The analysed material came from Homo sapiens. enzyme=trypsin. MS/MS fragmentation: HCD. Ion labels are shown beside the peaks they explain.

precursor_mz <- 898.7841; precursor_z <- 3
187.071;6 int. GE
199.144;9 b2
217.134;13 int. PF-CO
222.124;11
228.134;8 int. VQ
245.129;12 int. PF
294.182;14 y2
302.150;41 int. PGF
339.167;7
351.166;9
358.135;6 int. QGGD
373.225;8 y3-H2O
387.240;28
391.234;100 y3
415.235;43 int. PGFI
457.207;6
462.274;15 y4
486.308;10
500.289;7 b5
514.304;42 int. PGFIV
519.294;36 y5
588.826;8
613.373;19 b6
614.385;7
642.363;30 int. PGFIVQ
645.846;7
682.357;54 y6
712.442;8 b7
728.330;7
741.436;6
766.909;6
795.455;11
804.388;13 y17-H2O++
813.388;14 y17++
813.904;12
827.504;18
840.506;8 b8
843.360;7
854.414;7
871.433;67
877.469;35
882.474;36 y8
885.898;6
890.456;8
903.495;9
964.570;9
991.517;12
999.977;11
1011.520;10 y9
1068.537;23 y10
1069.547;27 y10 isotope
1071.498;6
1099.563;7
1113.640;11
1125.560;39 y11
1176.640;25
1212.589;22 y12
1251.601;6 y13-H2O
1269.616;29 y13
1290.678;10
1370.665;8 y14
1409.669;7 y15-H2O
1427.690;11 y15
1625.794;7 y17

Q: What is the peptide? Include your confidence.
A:
#1 VVPGFIVQGGDPTGTGSGGESIYGAPFK [very high]

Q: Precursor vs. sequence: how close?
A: Error in ppm: -1.2 (calculated m/z 898.7852).

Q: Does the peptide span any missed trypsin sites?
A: Zero.

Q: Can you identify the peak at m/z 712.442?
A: Ion: b7. m/z: 712.442. Corresponds to the first 7 residues (VVPGFIV), charge 1+.

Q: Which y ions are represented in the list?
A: y2, y3, y4, y5, y6, y8, y9, y10, y11, y12, y13, y14, y15 and y17.